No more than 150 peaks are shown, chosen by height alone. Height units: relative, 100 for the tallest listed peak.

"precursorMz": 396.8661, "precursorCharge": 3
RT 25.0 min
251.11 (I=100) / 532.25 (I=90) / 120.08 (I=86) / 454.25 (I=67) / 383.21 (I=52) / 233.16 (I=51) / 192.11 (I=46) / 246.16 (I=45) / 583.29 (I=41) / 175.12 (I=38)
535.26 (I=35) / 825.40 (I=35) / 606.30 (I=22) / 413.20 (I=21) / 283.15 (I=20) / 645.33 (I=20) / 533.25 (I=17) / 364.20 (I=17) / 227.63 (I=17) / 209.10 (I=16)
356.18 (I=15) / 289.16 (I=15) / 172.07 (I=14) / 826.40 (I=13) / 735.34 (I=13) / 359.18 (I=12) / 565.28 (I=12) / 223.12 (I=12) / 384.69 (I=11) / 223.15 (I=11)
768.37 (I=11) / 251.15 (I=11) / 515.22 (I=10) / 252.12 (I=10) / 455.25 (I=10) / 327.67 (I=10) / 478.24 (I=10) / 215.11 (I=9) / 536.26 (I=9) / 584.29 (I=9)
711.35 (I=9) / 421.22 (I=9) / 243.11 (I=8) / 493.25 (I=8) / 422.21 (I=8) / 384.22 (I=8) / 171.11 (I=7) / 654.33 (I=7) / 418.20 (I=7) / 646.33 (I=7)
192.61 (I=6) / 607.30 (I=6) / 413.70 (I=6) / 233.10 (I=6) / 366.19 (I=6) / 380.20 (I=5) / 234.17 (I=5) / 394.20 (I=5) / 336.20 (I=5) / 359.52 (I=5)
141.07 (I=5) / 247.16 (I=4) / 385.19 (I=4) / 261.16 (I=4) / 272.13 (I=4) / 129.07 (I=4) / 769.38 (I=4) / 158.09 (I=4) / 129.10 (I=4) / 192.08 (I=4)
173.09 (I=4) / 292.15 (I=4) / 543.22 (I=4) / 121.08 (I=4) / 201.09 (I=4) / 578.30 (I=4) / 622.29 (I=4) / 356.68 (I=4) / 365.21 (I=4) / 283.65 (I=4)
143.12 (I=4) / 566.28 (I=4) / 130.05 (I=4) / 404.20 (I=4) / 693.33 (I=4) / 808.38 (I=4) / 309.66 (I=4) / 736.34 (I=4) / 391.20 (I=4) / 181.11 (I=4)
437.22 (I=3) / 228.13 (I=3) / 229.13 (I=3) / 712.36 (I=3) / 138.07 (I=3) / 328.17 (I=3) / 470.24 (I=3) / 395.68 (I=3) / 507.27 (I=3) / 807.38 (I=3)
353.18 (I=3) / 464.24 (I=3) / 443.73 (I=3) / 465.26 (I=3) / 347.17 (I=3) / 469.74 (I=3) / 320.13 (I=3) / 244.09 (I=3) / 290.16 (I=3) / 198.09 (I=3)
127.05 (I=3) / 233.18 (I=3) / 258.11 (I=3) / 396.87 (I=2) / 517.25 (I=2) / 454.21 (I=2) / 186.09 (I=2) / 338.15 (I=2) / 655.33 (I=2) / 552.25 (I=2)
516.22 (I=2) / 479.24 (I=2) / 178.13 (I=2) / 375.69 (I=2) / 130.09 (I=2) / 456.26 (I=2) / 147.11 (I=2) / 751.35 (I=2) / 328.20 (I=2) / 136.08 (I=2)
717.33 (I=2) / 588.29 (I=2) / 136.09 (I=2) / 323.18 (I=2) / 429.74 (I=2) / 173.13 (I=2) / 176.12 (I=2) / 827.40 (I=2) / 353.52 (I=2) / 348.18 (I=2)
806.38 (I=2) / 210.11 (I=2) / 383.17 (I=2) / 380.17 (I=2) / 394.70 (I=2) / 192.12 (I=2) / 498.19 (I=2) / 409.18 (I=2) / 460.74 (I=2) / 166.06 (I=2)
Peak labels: 175.12 = y1 +R; 246.16 = y2 +A; 383.21 = y3 +H; 192.11 = y3++; 454.25 = y4 +A; 227.63 = y4++; 583.29 = y5 +E; 292.15 = y5++; 654.33 = y6 +A; 327.67 = y6++; 711.35 = y7 +G; 356.18 = y7++; 768.37 = y8 +G; 384.69 = y8++; 825.40 = y9 +G; 413.20 = y9++; 469.74 = y10++ +L; 359.18 = y11+++ +H; 251.11 = b2 +[+42.0106]-AH; 364.20 = b3 +L; 421.22 = b4 +G; 478.24 = b5 +G; 535.26 = b6 +G; 606.30 = b7 +A; 735.34 = b8 +E; 806.38 = b9 +A; 158.09 = y1-NH3; 229.13 = y2-NH3; 366.19 = y3-NH3; 437.22 = y4-NH3; 565.28 = y5-H2O; 283.15 = y5-H2O++; 347.17 = y7-H2O++; 375.69 = y8-H2O++; 807.38 = y9-H2O; 808.38 = y9-NH3; 404.20 = y9-H2O++; 460.74 = y10-H2O++; 233.10 = b2-H2O; 517.25 = b6-H2O; 588.29 = b7-H2O; 717.33 = b8-H2O; 223.12 = a2; 336.20 = a3; 507.27 = a6; 578.30 = a7; 396.87 = p+++; 129.07 = internal GA; 143.12 = internal LG-CO; 171.11 = internal LG; 172.07 = internal GGG; 173.09 = internal AE-CO; 181.11 = internal AH-CO; 186.09 = internal GGA; 201.09 = internal AE; 209.10 = internal AH; 223.15 = internal HL-CO; 228.13 = internal LGG; 243.11 = internal GGGA; 251.15 = internal HL; 258.11 = internal GAE; 320.13 = internal EAH-H2O; 338.15 = internal EAH; 176.12 = y1 13C; 192.61 = y3++ 13C; 247.16 = y2 13C; 252.12 = b2 13C; 283.65 = y5-H2O++ 13C; 328.17 = y6++ 13C; 356.68 = y7++ 13C; 359.52 = y11+++ 13C; 384.22 = y3 13C; 385.19 = y8++ 13C; 413.70 = y9++ 13C; 455.25 = y4 13C; 456.26 = y4 13C2; 470.24 = y10++ 13C; 479.24 = b5 13C; 536.26 = b6 13C; 584.29 = y5 13C; 607.30 = b7 13C; 655.33 = y6 13C; 712.36 = y7 13C; 736.34 = b8 13C; 769.38 = y8 13C; 826.40 = y9 13C; 827.40 = y9 13C2
Peptide matches: {"[+42.0106]-AHLGGGAEAHAR": "99%"}
Modified residues: acetylation on the N-terminus
Bonds covered: 11 of 11
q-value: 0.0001
Measured neutral mass: 1187.576 Da

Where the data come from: Material from Marchantia polymorpha was analysed. Digest: trypsin. Peptides were fragmented with HCD and the spectra were recorded on Orbitrap Exploris 480.